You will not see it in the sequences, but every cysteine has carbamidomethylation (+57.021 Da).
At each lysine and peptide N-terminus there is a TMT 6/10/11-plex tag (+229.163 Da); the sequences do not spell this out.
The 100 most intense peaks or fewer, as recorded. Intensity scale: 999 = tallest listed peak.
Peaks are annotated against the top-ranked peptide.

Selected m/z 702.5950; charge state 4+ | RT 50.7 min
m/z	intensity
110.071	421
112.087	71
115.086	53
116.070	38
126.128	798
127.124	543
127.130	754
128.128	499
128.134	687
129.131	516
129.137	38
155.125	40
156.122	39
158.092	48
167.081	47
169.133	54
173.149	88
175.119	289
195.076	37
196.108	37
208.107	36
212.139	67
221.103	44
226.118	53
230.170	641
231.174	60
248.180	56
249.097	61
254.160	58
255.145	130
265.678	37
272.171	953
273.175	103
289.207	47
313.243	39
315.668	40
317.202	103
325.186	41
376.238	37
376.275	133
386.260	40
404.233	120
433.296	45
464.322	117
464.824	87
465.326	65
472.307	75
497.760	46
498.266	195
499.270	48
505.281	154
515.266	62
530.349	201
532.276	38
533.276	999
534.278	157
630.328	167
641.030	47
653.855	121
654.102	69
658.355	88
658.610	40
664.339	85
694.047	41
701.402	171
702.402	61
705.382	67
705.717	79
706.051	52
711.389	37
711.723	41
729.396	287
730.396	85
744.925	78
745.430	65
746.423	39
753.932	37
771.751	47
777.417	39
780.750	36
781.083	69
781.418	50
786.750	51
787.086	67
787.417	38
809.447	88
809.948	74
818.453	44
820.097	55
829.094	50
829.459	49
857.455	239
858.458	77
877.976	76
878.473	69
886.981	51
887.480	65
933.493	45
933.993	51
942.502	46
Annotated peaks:
m/z 110.071: immonium H
m/z 112.087: immonium R-NH3
m/z 126.128: reporter ion
m/z 127.124: reporter ion
m/z 127.130: reporter ion
m/z 128.128: reporter ion
m/z 128.134: reporter ion
m/z 129.131: reporter ion
m/z 129.137: reporter ion
m/z 158.092: y1-NH3
m/z 175.119: y1
m/z 230.170: tag ion
m/z 231.174: tag ion M+1
m/z 254.160: y2-H2O
m/z 255.145: y2-NH3
m/z 272.171: y2
m/z 273.175: y2 M+1
m/z 289.207: a1
m/z 317.202: b1
m/z 325.186: internal-PVQ
m/z 376.238: a2
m/z 404.233: b2
m/z 497.760: b7²⁺
m/z 498.266: y4
m/z 499.270: y4 M+1
m/z 505.281: a3
m/z 515.266: b3-H2O
m/z 533.276: b3
m/z 534.278: b3 M+1
m/z 630.328: b4
m/z 664.339: y6-H3PO4
m/z 701.402: a5
m/z 702.402: a5 M+1
m/z 711.389: b5-H2O
m/z 729.396: b5
m/z 730.396: b5 M+1
m/z 829.459: a6
m/z 857.455: b6
m/z 858.458: b6 M+1
Potential peptides:
  SSEPVQHEES(ph)IRKPS(ph)PEPR: 99%
Precursor mass error: +1.8 ppm
Explained intensity: 73%
Backbone bonds with an ion: 10 of 18
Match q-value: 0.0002
Organism: Homo sapiens
Precursor neutral mass: 2806.351 Da
Order not fixed by the main ion series: E8-S15, P16-E17

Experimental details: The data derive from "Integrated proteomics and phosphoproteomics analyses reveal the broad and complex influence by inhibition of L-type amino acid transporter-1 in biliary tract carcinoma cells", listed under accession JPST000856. The sample was taken from Homo sapiens. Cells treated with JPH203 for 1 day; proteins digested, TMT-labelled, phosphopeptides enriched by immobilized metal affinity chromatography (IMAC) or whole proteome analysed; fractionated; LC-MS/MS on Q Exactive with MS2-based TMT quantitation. The sample: strain: HuCCT1; material: biliary tract cancer cells; extract: IMAC phosphopeptide enrichment. Digested with trypsin. The mass spectrometer used for acquisition was Q Exactive.